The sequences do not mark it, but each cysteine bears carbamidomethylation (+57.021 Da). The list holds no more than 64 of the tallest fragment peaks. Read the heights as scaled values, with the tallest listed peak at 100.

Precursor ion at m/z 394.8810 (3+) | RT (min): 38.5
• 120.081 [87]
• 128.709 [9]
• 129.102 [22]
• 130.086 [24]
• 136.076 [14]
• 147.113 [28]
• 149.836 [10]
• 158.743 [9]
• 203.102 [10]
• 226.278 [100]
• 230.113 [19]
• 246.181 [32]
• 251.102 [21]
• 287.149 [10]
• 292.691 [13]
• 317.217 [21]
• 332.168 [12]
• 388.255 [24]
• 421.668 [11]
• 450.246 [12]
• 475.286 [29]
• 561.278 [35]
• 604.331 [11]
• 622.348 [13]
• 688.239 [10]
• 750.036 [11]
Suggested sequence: FREQFSAAVK
ID confidence: confident
Close rivals: nothing close
Mods: none
Elemental formula: C54H83N15O15
Mass error: +1.6 ppm
Explained intensity: 56%
Bonds covered: 6 of 9
Protein: Uncharacterized protein (CHLRE_04g228750v5, A8ITD3)
Residues: 219-228
Protein's organism: Chlamydomonas reinhardtii
Order not fixed by the main ion series: F1-Q4
Peak annotations: 120.081 is imm F | 129.102 is y1-18 | 130.086 is y1-17 | 147.113 is y1 | 230.113 is int SAA | 246.181 is y2 | 287.149 is b2-17 | 317.217 is y3 | 388.255 is y4 | 475.286 is y5 | 561.278 is b4

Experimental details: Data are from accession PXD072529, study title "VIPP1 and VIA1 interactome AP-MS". Species in the dataset: Synechocystis sp. PCC 6803 and Chlamydomonas reinhardtii. Experimental condition: extract: co-immunoprecipitation eluate, in-gel trypsin digest. Protease for the digest: trypsin. Frag. method: HCD.